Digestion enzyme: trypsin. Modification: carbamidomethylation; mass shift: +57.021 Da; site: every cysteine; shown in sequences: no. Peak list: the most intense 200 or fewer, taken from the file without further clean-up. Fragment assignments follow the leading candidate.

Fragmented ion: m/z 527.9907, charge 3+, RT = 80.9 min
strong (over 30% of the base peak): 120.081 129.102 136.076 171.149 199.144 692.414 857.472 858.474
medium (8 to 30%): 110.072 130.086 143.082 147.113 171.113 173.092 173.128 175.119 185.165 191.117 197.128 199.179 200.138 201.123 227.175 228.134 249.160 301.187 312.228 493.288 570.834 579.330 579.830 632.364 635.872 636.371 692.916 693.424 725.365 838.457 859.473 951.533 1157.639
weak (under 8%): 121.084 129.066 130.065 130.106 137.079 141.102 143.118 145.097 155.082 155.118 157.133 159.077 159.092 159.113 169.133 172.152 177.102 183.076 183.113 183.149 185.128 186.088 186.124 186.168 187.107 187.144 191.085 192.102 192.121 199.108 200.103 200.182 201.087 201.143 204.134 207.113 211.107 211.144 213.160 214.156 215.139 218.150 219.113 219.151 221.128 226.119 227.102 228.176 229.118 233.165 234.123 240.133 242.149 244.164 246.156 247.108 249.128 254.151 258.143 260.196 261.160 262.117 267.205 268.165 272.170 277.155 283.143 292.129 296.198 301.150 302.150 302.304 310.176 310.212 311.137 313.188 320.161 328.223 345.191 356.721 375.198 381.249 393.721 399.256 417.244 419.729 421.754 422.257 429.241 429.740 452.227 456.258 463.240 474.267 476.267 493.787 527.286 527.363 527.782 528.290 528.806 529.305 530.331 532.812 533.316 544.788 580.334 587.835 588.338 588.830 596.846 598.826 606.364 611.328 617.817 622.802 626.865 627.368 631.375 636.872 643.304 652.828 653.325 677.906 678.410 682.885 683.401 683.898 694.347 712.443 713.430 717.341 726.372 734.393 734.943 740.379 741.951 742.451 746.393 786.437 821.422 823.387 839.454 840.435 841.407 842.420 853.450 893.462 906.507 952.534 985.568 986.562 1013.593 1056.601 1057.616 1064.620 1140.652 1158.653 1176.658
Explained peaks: 175.119 y1 | 417.244 y3 | 530.331 y4 | 631.375 y5 | 857.472 y7 | 429.241 y7++ | 985.568 y8 | 493.288 y8++ | 1056.601 y9 | 579.330 y10++ | 635.872 y11++ | 692.414 y12++ | 741.951 y13++ | 199.144 b2 | 312.228 b3 | 626.865 y11-H2O++ | 171.149 a2 | 301.187 TAK internal | 310.212 LLT-H2O internal | 328.223 LLT internal | 172.152 a2 iso1 | 429.740 y7++ iso1 | 493.787 y8++ iso1 | 579.830 y10++ iso1 | 580.334 y10++ iso2 | 627.368 y11-H2O++ iso1 | 636.371 y11++ iso1 | 636.872 y11++ iso2 | 692.916 y12++ iso1 | 693.424 y12++ iso2 | 742.451 y13++ iso1 | 858.474 y7 iso1 | 859.473 y7 iso2
Peptide: VVLLTAKPETILER (0.99)
Mods: none | Elemental formula: C72H128N18O21 | Precursor error: +0.1 ppm | Cleavages seen: 11 of 13 | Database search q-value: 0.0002 | Measured neutral mass: 1580.950 Da | Residues the ladder does not order: P8-E9, L12-E13
Likely also present: AFTAQIIINHVEAR [z=3] - 219.113 b2 | 246.156 y2 | 320.161 b3 | 375.198 y3 | 474.267 y4 | 611.328 y5 | 725.365 y6 | 838.457 y7 | 951.533 y8 | 1064.620 y9